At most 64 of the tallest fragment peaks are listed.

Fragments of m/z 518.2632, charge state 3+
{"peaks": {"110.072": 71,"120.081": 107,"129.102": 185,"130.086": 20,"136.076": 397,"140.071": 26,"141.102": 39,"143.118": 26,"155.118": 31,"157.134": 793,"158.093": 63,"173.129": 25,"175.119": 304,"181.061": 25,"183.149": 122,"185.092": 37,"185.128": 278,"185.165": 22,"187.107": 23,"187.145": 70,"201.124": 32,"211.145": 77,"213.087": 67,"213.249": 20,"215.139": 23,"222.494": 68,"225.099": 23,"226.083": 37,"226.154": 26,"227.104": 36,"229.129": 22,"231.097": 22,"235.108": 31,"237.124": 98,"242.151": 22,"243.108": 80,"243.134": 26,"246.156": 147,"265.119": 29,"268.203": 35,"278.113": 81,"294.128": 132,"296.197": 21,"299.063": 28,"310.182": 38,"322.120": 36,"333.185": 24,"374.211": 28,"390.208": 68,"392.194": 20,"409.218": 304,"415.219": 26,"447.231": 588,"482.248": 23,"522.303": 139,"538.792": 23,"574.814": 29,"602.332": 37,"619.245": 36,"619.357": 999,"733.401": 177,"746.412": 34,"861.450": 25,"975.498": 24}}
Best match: ALETYNQNPLYAR
How sure: 99%
Modifications: none
Monoisotopic mass: 1551.7682 Da
Error: -0.2 ppm
Matched intensity: 68%
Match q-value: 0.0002
Protein match: Superoxide dismutase (BJF96_g6510, A0A2J8FSM9)
Location: 42-54
Precursor neutral mass: 1551.768 Da
Annotation: 136.076 [immonium Y], 157.134 [a2], 158.093 [y1-NH3], 175.119 [y1], 183.149 [int PL-CO], 185.128 [b2], 211.145 [int PL], 213.087 [int ET-H2O], 215.139 [int LE-CO], 229.129 [y2-NH3], 231.097 [int ET], 235.108 [int YA], 237.124 [int TY-CO], 243.108 [int NQ], 243.134 [int LE], 246.156 [y2], 265.119 [int TY], 278.113 [int YN], 310.182 [y5(2+)], 392.194 [y3-NH3], 409.218 [y3], 415.219 [b4], 522.303 [y4], 602.332 [y5-NH3], 619.357 [y5], 733.401 [y6], 861.450 [y7], 975.498 [y8]

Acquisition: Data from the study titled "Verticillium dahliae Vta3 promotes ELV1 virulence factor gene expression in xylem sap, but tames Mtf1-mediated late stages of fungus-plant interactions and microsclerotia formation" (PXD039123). Sample species: Verticillium dahliae JR2. The proteins had been digested by trypsin. What were the spectra measured on? Q Exactive HF. Peaks come from MaxQuant's processed lists, in which most multiply charged fragments are given as 1+.